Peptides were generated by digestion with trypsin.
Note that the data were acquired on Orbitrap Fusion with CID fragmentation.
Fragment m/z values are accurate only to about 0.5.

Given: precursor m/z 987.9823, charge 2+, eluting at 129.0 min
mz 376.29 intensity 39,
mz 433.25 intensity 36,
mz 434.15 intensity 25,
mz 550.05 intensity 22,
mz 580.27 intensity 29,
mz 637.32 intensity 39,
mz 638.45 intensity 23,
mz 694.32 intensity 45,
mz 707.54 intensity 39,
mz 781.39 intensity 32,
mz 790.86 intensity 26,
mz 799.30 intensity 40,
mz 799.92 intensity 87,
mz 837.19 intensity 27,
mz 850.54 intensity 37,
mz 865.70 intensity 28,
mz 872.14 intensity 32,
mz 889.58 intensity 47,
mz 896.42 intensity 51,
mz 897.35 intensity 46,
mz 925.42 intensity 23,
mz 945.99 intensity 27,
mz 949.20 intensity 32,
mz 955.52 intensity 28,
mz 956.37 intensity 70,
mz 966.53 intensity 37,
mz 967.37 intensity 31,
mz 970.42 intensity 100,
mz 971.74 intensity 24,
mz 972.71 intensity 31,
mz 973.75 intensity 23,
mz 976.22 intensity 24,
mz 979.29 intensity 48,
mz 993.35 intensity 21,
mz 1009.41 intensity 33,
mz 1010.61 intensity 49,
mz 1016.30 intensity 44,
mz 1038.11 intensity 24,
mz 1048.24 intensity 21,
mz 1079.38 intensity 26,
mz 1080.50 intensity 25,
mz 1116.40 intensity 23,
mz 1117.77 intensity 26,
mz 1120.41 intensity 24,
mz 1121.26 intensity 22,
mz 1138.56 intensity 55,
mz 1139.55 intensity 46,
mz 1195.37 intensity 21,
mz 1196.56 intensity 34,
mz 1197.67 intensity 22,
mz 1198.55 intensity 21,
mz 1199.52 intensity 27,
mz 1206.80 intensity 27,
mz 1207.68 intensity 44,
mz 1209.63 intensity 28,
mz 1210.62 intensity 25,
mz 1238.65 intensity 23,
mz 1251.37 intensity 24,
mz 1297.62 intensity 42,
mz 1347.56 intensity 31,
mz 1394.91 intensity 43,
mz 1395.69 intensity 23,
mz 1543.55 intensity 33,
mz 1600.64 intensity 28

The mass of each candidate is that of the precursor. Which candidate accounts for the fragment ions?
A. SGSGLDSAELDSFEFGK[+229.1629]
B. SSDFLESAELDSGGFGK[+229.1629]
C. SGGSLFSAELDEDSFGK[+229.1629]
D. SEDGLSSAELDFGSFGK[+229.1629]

Candidate B. Matched b and y ions by option: 5 for A, 15 for B, 7 for C and 7 for D.

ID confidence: 99%
Fragment annotation: 1138.56 = y9; 896.42 = y7; 979.29 = p-H2O(2+); 1139.55 = y9 isotope; 694.32 = y5; 637.32 = y4; 376.29 = y1; 433.25 = y2; 1009.41 = y8; 781.39 = y6; 580.27 = y3; 1209.63 = y10; 837.19 = b8; 1079.38 = b10; 1210.62 = y10 isotope